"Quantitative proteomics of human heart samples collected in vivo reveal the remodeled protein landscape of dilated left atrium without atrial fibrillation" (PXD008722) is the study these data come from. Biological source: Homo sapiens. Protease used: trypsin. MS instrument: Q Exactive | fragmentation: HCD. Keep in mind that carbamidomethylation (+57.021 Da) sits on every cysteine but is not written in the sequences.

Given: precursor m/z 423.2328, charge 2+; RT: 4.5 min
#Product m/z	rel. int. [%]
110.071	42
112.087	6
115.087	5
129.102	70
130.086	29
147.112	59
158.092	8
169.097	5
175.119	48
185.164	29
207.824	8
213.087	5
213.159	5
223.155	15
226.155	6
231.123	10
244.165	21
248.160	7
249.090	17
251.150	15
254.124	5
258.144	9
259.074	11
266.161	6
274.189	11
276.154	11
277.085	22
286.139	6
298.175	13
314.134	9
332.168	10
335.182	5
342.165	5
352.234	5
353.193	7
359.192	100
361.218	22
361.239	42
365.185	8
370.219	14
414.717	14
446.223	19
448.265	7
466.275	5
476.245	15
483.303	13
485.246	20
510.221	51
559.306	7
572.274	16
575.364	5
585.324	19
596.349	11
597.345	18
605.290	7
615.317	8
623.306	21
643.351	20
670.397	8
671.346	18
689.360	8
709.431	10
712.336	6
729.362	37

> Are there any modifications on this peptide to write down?
No modification to report.

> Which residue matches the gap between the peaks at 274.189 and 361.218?
Difference 87.029, in line with serine (S) (residue mass 87.032).

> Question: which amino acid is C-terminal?
Arginine, R.

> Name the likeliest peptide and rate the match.
VNRDSVR
Reliability: 0.95

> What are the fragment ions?
112.087,immonium R-NH3
158.092,y1-NH3
175.119,y1
274.189,y2
353.193,b3-NH3
361.218,y3
365.185,y6-NH3(2+)
370.219,b3
414.717,parent-NH3(2+)
476.245,y4
485.246,b4
572.274,b5
615.317,y5-NH3
643.351,a6
671.346,b6
729.362,y6-NH3

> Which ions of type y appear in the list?
y1, y2, y3 and y4.

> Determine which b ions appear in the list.
b3, b4, b5 and b6.

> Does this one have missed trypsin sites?
1 missed: after R3.

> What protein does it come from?
Carnitine O-acetyltransferase (CRAT, P43155), residues 271 to 277.